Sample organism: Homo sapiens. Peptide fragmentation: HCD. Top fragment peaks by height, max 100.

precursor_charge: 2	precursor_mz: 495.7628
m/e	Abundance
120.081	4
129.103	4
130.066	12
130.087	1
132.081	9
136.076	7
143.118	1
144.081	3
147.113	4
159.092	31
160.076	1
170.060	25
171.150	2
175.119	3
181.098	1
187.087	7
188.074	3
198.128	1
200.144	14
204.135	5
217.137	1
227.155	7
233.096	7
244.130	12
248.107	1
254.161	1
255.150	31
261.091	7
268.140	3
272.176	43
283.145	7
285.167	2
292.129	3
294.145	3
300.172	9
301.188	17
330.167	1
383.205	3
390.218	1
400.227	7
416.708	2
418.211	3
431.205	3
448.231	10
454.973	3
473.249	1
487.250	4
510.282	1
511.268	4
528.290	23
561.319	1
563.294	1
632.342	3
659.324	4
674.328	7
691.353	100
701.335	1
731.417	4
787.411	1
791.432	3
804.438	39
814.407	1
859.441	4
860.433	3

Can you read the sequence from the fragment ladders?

With a charge of 2+, the precursor at m/z 495.7628 amounts to 989.511 Da as a neutral molecule.

y series (read from the C-terminus; start 19.018, water plus a proton):
y2 244.130: +225.112 = a mass that would fit P + Q
y3 400.227: +156.097 = R
y4 528.290: +128.063 = Q
y5 691.353: +163.063 = Y
y6 804.438: +113.085 = L/I
Going from the last y ion to the whole peptide (MH+): 186.08 = W

Sequence with mass gaps: WLYQR{225.112}. L stands for leucine or isoleucine, which have the same mass.

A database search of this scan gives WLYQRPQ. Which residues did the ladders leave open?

225.112: PQ, 225.111 by calculation
Its calculated mass is 989.508 Da, and the precursor gives 989.511.

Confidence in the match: 0.99
Identified fragments:
* 136.076 = Imm-Y
* 159.092 = Imm-W
* 244.130 = y2
* 254.161 = internal-RP
* 272.176 = a2
* 285.167 = internal-QR
* 292.129 = internal-YQ
* 300.172 = b2
* 383.205 = y3-NH3
* 400.227 = y3
* 448.231 = internal-YQR
* 487.250 = parent-NH3^2
* 510.282 = y4-H2O
* 511.268 = y4-NH3
* 528.290 = y4
* 561.319 = internal-LYQR
* 674.328 = y5-NH3
* 691.353 = y5
* 787.411 = y6-NH3
* 804.438 = y6